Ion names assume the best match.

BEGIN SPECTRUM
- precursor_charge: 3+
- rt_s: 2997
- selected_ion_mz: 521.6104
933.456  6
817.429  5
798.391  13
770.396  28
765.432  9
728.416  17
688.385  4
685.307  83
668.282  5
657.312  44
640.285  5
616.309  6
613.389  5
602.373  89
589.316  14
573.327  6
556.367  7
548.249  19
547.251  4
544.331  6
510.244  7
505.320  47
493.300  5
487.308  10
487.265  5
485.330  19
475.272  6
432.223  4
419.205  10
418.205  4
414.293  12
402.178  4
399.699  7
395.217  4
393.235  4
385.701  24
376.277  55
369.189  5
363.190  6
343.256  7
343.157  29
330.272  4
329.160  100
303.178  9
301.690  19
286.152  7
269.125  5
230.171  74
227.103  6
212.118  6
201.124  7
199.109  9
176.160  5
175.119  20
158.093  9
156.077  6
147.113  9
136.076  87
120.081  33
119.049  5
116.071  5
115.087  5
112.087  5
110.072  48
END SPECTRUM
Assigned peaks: 376.277 [y1]; 505.320 [y2]; 602.373 [y3]; 301.690 [y3++]; 765.432 [y4]; 419.205 [b3]; 548.249 [b4]; 685.307 [b5]; 343.157 [b5++]; 798.391 [b6]; 399.699 [b6++]; 487.308 [y2-H2O]; 402.178 [b3-NH3]; 668.282 [b5-NH3]; 657.312 [a5]; 770.396 [a6]; 199.109 [PE-CO internal]; 227.103 [PE internal]; 286.152 [RE internal]; 110.072 [immonium H]; 112.087 [immonium R-NH3]; 120.081 [immonium F]; 136.076 [immonium Y]; 230.171 [intact tag]
ID: FDREHLYPEK[+229.1629]
How sure: 0.99
Other candidates: none
Elemental formula: C69[13C]4H108N17[15N]O20 | Calculated mass: 1561.8092 Da | Precursor error: +0.1 ppm | Bond coverage: 7 of 9 | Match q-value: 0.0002 | Taxon: Drosophila melanogaster

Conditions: The sample derives from Drosophila melanogaster. Sample conditions: extract: iPOND streptavidin pull-down of EdU-labelled nascent chromatin; multiplexed conditions: EdU pulse and thymidine chase replicates. Cleavage enzyme: trypsin. Frag. method: HCD.